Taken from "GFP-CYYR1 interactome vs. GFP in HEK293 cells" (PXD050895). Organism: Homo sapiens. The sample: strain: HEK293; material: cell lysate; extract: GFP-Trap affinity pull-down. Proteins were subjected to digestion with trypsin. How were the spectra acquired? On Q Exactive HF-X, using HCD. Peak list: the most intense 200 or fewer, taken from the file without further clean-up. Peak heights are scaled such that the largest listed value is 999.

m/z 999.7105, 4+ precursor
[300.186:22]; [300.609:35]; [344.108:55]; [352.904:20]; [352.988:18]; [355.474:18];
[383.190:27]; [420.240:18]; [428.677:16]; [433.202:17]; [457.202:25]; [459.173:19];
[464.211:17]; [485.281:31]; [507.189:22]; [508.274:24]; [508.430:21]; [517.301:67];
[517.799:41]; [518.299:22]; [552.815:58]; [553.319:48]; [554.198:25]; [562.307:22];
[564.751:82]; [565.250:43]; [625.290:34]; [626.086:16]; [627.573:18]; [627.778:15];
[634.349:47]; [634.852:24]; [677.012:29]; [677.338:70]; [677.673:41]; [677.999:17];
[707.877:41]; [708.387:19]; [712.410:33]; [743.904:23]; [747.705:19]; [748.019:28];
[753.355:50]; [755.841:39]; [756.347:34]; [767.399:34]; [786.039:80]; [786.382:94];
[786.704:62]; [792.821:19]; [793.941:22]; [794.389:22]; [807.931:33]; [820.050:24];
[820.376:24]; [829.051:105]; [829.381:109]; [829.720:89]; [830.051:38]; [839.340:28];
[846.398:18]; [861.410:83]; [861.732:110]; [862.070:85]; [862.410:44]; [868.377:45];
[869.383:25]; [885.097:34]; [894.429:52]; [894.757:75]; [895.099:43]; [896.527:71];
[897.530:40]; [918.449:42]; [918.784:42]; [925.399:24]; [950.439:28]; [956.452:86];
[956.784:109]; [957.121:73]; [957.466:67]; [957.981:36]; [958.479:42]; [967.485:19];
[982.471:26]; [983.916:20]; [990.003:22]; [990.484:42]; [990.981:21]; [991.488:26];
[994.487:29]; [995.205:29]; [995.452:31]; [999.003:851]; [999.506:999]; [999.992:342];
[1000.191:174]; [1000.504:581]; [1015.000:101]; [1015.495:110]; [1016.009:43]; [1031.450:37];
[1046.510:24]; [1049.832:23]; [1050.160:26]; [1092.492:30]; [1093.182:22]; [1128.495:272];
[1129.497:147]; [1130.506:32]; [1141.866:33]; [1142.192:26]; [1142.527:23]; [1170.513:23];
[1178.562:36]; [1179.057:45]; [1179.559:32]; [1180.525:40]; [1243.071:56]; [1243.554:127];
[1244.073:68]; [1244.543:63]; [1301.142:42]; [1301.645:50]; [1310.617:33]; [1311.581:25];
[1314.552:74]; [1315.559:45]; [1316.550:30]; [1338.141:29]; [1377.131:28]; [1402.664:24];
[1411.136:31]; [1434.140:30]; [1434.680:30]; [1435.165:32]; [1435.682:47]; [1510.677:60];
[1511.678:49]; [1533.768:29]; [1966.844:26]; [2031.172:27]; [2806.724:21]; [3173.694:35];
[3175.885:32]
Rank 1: RITAAQALAHAYFAQYHDPDDEPVADPYDQSFESR isolated at M+1
Confidence: 85%
Other candidates: another sequence or form, 15%
Modifications: none; Elemental formula: C177H252N48O59; Protein match: Mitogen-activated protein kinase 14 (MAPK14, Q16539); Taxon: Homo sapiens; Neutral mass: 3994.813 Da (M+1 peak); Order not shown by the fragments: R1-A7, L8-A9, A14-D18, P19-D20, A25-D26, S31-R35
Peak assignments:
383.190	internal-PVAD
517.301	b10^2
517.799	b10^2 M+1
518.299	b10^2 M+2
552.815	b11^2
553.319	b11^2 M+1
564.751	y9^2
565.250	y9^2 M+1
625.290	y5
634.349	b12^2
634.852	b12^2 M+1
677.012	b18^3
707.877	b13^2
712.410	b7
747.705	b20^3
753.355	y6
755.841	y13^2
756.347	y13^2 M+1
786.039	b21^3
829.051	b22^3
829.381	b22^3 M+1
829.720	b22^3 M+2
830.051	b22^3 M+3
861.410	b23^3
868.377	y7
869.383	y7 M+1
894.429	b24^3
894.757	b24^3 M+1
896.527	b9
897.530	b9 M+1
956.452	b26^3
956.784	b26^3 M+1
957.121	b26^3 M+2
983.916	y17^2
995.205	parent-NH3^4
995.452	parent-NH3^4 M+1
1015.000	b18^2
1015.495	b18^2 M+1
1031.450	y8
1128.495	y9
1129.497	y9 M+1
1130.506	y9 M+2
1178.562	b21^2
1179.057	b21^2 M+1
1179.559	b21^2 M+2
1243.071	b22^2
1314.552	y11
1315.559	y11 M+1
1510.677	y13
1511.678	y13 M+1
1966.844	y17